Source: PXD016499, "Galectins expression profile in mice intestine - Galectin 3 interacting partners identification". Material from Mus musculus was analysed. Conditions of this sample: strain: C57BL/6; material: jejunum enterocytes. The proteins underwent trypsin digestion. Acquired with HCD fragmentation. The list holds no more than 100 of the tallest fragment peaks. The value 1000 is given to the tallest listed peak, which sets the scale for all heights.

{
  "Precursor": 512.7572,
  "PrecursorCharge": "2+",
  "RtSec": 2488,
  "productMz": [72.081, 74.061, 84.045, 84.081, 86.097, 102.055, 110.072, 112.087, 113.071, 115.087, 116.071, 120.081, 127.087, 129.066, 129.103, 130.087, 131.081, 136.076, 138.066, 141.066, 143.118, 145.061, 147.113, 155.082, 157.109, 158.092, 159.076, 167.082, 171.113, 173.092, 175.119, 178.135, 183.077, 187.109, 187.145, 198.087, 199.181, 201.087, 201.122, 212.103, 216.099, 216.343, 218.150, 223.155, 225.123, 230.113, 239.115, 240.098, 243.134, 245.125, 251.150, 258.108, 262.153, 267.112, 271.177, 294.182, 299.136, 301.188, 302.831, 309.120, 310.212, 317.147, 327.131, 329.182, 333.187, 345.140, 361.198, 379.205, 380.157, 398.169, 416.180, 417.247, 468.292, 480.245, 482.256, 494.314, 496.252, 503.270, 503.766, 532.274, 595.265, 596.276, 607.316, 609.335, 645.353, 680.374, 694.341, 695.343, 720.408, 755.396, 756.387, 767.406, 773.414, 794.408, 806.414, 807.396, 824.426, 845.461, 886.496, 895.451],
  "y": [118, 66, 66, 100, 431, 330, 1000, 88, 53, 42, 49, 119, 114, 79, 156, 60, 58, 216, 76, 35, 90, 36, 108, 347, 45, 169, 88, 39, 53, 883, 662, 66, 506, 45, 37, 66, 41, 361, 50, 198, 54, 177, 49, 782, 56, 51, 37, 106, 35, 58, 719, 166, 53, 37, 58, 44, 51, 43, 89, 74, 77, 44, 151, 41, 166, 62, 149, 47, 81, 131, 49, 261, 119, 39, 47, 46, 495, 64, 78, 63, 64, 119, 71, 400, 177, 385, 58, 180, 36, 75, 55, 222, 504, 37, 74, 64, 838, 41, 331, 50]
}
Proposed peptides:
1) EAGTESRFK: 95%
PTMs: none; Theoretical neutral mass: 1023.4985 Da; Matched intensity: 28%; Species: Mus musculus; Order not fixed by the main ion series: T4-R7
Identified fragments: 147.11 = y1 +K, 294.18 = y2 +F, 767.41 = y6, 824.43 = y7 +G, 895.45 = y8 +A, 201.09 = b2 +EA, 258.11 = b3 +G, 129.10 = y1-H2O, 130.09 = y1-NH3, 806.41 = y7-H2O, 807.40 = y7-NH3, 183.08 = b2-H2O, 240.10 = b3-H2O, 102.06 = a1, 173.09 = a2, 230.11 = a3, 74.06 = imm T, 84.05 = imm E-H2O, 84.08 = imm K-NH3, 112.09 = imm R-NH3, 120.08 = imm F